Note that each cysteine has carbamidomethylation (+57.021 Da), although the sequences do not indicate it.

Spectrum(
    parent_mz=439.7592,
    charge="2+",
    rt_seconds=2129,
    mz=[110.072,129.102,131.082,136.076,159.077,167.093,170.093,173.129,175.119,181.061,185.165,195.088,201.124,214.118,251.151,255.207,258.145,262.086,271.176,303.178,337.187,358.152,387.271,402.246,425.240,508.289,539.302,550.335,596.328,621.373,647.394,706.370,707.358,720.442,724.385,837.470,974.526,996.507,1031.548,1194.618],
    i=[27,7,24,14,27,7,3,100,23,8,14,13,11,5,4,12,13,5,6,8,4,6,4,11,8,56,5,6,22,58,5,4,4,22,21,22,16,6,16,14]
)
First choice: SAVIGYIR
Match probability: 99%
Lower-ranked matches: none
PTMs: none | Formula: C40H67N11O11 | Monoisotopic mass: 877.5022 Da | Measured neutral mass: 877.504 Da | Order taken from the database: S1-A2, G5-I7
Ions assigned:
mz,ion
175.12,y1+
508.29,y4+
621.37,y5+
720.44,y6+
159.08,b2+
258.15,b3+
271.18,y2-NH3+
131.08,a2+
136.08,Imm-Y
Likely also present: SIVNM[Oxidation]YGHLQGHVQR/4 at m/z 439.48, with b2+ 201.12, y2+ 303.18, y3+ 402.25, y5+ 596.33, y6+ 724.39, y7+ 837.47, y8+ 974.53, y9+ 1031.55, y10+ 1194.62

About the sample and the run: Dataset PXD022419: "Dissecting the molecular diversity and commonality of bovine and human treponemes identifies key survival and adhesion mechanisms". Cleaved with trypsin. Mass spectrometer: Q Exactive.